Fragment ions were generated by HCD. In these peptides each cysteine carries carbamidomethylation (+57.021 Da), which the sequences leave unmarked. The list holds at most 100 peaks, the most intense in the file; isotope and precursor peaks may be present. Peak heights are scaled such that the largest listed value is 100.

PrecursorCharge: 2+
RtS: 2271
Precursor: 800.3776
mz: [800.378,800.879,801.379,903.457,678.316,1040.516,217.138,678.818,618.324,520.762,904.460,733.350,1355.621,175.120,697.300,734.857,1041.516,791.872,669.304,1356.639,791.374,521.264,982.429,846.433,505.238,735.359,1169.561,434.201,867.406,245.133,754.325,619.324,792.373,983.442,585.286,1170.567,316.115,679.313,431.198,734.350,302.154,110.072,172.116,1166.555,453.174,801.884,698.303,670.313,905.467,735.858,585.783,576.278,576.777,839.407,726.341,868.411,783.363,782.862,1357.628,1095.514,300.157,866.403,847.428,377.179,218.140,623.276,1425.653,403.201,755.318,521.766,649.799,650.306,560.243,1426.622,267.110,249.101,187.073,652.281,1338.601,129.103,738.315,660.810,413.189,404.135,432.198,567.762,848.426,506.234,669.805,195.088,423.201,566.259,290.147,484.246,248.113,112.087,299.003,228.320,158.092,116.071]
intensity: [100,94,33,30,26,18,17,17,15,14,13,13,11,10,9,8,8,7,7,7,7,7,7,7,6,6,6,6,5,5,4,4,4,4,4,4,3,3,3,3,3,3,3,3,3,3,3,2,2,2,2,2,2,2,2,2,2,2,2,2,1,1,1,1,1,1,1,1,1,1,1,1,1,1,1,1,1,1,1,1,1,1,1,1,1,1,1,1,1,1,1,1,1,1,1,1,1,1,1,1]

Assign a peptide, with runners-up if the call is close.
1. MIGEEHGIDLAGSDR 99%

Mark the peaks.
110.072: immonium H
112.087: immonium R-NH3
158.092: y1-NH3
175.120: y1
187.073: int GE
195.088: int HG
217.138: a2
218.140: a2 iso1
245.133: b2
249.101: int EH-H2O
267.110: int EH
290.147: y2
300.157: int IGE
302.154: b3
316.115: int GEE
377.179: y3
403.201: a4
413.189: b4-H2O
423.201: int HGID
431.198: b4
432.198: b4 iso1
434.201: y4
453.174: int GEEH
505.238: y5
520.762: y10(2+)
521.264: y10(2+) iso1
521.766: y10(2+) iso2
560.243: b5
576.278: y11-H2O(2+)
576.777: y11-H2O(2+) iso1
585.286: y11(2+)
585.783: y11(2+) iso1
618.324: y6
619.324: y6 iso1
649.799: y12(2+)
650.306: y12(2+) iso1
669.304: y13-H2O(2+)
669.805: y13-H2O(2+) iso1
678.316: y13(2+)
678.818: y13(2+) iso1
679.313: y13(2+) iso2
697.300: b6
698.303: b6 iso1
726.341: y14-NH3(2+)
733.350: y7
734.350: y7 iso1
734.857: y14(2+)
735.359: y14(2+) iso1
735.858: y14(2+) iso2
754.325: b7
791.374: prec-H2O(2+)
791.872: prec-H2O(2+) iso1
792.373: prec-H2O(2+) iso2
800.378: prec(2+)
800.879: prec(2+) iso1
801.379: prec(2+) iso2
801.884: prec(2+) iso3
839.407: a8
846.433: y8
867.406: b8
868.411: b8 iso1
903.457: y9
904.460: y9 iso1
905.467: y9 iso2
982.429: b9
1040.516: y10
1041.516: y10 iso1
1095.514: b10
1166.555: b11
1169.561: y11
1170.567: y11 iso1
1338.601: y13-NH3
1355.621: y13

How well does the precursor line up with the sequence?
The theoretical value, m/z 800.3752, yields a relative error of +3.0 ppm.

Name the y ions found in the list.
y1, y2, y3, y4, y5, y6, y7, y8, y9, y10, y11, y12, y13 and y14.

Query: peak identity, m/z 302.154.
The ion observed at m/z 302.154 is b3. It represents the first 3 residues (MIG), charge 1+.